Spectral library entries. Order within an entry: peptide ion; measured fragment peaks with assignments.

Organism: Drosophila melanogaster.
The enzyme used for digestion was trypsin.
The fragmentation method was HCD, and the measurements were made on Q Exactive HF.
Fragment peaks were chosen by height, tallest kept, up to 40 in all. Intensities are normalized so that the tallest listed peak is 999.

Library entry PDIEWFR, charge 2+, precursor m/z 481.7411
'70.066' '999' "Imm-P"
'72.082' '216'
'84.045' '23' "Imm-E-H2O"
'84.082' '72'
'86.097' '374' "Imm-L/I"
'102.056' '25' "Imm-E"
'110.072' '73'
'115.087' '25'
'120.082' '381' "Imm-F"
'126.315' '17'
'129.103' '71'
'130.087' '34'
'143.119' '21'
'147.114' '58'
'155.082' '30'
'159.092' '99' "Imm-W"
'167.080' '17'
'175.120' '150' "y1"
'185.093' '171' "a2"
'197.129' '21'
'213.087' '317' "b2"
'215.140' '62' "internal IE-CO"
'226.120' '22'
'243.135' '23' "internal IE"
'274.404' '22'
'281.110' '22'
'302.763' '60'
'305.163' '54' "y2-NH3"
'322.188' '35' "y2"
'326.174' '19' "b3"
'358.166' '24'
'474.214' '21'
'491.243' '18' "y3-NH3"
'508.266' '139' "y3"
'637.312' '158' "y4"
'651.363' '23'
'652.352' '28'
'704.388' '18'
'750.396' '138' "y5"
'865.423' '165' "y6"
Certainty: near certain

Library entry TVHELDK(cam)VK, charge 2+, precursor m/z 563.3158
'84.045' '108' "Imm-E-H2O"
'84.081' '139' "Imm-K-NH3"
'86.097' '133' "Imm-L/I"
'101.071' '167'
'102.056' '71' "Imm-E"
'104.053' '75'
'110.072' '676' "Imm-H"
'129.102' '251' "y1-H2O"
'130.086' '140' "y1-NH3"
'147.113' '223' "y1"
'173.129' '507' "a2"
'175.119' '148'
'186.124' '58'
'191.085' '61'
'201.124' '88' "b2"
'215.139' '78'
'249.099' '58' "internal HE-H2O"
'267.109' '200' "internal HE"
'288.204' '58'
'320.172' '78' "b3-H2O"
'338.182' '272' "b3"
'431.296' '116' "y3"
'440.752' '59'
'454.255' '91' "y7-H2O^2"
'463.259' '999' "y7^2"
'467.227' '63' "b4"
'495.216' '79' "internal HELD"
'513.304' '68' "internal LDK(cam)V"
'545.271' '60'
'546.334' '87'
'610.299' '68'
'642.352' '60'
'659.408' '254' "y5"
'695.341' '65' "b6"
'777.393' '78'
'779.406' '123'
'788.452' '355' "y6"
'880.451' '61' "b7"
'881.429' '62'
'925.514' '245' "y7"
Certainty: very likely

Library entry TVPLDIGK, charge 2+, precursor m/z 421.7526
'59.505' '29'
'59.510' '27'
'59.561' '30'
'61.966' '39'
'70.066' '305' "Imm-P"
'72.082' '194' "Imm-V"
'84.081' '87' "Imm-K-NH3"
'86.097' '380' "Imm-L/I"
'101.072' '64'
'104.053' '34'
'120.081' '252'
'129.103' '142' "y1-H2O"
'130.087' '33' "y1-NH3"
'136.076' '92'
'141.066' '70'
'147.113' '120' "y1"
'159.077' '32'
'173.129' '999' "a2"
'175.119' '67'
'183.150' '110' "internal PL-CO"
'201.123' '210' "b2"
'203.122' '86'
'204.135' '60' "y2"
'211.145' '38' "internal PL"
'218.985' '196'
'219.012' '190'
'221.128' '40'
'231.114' '32'
'246.182' '28'
'317.217' '133' "y3"
'321.695' '313' "y6^2"
'326.171' '243' "internal PLD"
'400.230' '30'
'411.260' '84' "b4"
'430.304' '34'
'432.245' '137' "y4"
'439.255' '34' "internal PLDI"
'545.334' '118' "y5"
'613.310' '37'
'642.383' '190' "y6"
Certainty: near certain

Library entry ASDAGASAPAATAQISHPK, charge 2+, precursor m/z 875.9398
'175.119' '41'
'219.935' '213'
'219.961' '267'
'230.076' '150'
'244.165' '56' "y2"
'274.103' '112' "b3"
'301.112' '190'
'343.234' '41'
'345.137' '37' "b4"
'381.223' '49' "y3"
'384.150' '118' "b5-H2O"
'402.161' '126' "b5"
'428.176' '42'
'455.189' '44' "b6-H2O"
'471.186' '53'
'473.197' '43' "b6"
'524.206' '38'
'542.226' '202' "b7-H2O"
'560.794' '45'
'613.261' '98' "b8-H2O"
'631.268' '61' "b8"
'690.354' '280'
'762.386' '43'
'769.446' '50'
'780.437' '59' "y7"
'859.432' '46'
'881.477' '58' "y8"
'952.511' '56' "y9"
'965.408' '50'
'1036.442' '60'
'1059.574' '283'
'1120.609' '999' "y11"
'1191.664' '208' "y12"
'1192.641' '42'
'1278.685' '253' "y13"
'1279.668' '137'
'1337.554' '54'
'1349.730' '44' "y14"
'1406.773' '60'
'1682.288' '38'
Certainty: near certain